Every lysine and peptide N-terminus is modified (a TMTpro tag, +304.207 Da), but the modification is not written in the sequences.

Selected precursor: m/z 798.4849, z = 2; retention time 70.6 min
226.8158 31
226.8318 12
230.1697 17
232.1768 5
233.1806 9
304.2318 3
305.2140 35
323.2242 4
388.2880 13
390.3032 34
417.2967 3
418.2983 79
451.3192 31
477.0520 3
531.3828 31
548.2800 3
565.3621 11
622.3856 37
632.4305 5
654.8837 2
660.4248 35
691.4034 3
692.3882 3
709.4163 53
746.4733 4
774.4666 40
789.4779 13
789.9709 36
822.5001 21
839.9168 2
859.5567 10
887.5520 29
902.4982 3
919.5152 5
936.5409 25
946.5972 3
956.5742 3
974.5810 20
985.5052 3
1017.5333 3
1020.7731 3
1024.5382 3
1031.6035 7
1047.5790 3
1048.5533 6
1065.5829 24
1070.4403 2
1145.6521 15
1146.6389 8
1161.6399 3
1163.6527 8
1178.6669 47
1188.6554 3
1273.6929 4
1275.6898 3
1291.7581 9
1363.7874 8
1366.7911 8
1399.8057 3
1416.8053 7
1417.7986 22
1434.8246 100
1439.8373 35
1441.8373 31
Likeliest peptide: ILENLSGNK [near certain, 99%]
Modified residues: only the fixed ones | Calculated mass: 1594.9540 Da | Share of listed intensity explained: 64% | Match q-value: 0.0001 | Protein: Putative actin-binding protein (Bd0697, Q6MPZ1) | Protein positions: 22-30 | Residues the ladder does not order: none
Marked peaks: whole tag (305.21); a1 (390.30); b1 (418.30); y1 (451.32); b2 (531.38); y2 (565.36); y3 (622.39); a3 (632.43); b3 (660.42); y4-H2O (691.40); y4-NH3 (692.39); y4 (709.42); a4 (746.47); b4 (774.47); precursor-H2O^2 (789.48); precursor-NH3^2 (789.97); y5 (822.50); a5 (859.56); b5 (887.55); y6-NH3 (919.52); y6 (936.54); b6-H2O (956.57); b6 (974.58); b7 (1031.60); y7-H2O (1047.58); y7-NH3 (1048.55); y7 (1065.58); b8 (1145.65); y8-NH3 (1161.64); y8 (1178.67)

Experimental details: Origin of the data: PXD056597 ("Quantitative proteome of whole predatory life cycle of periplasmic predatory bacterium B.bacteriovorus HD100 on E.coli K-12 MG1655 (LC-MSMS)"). The biological material was derived from Bdellovibrio bacteriovorus HD100. Sample details: strain: HD100 and K-12 MG1655; material: cell pellet; genotype: wild type; medium: Ca/HEPES buffer. The peptides come from proteins digested with trypsin. Spectra were acquired on Orbitrap Fusion Lumos.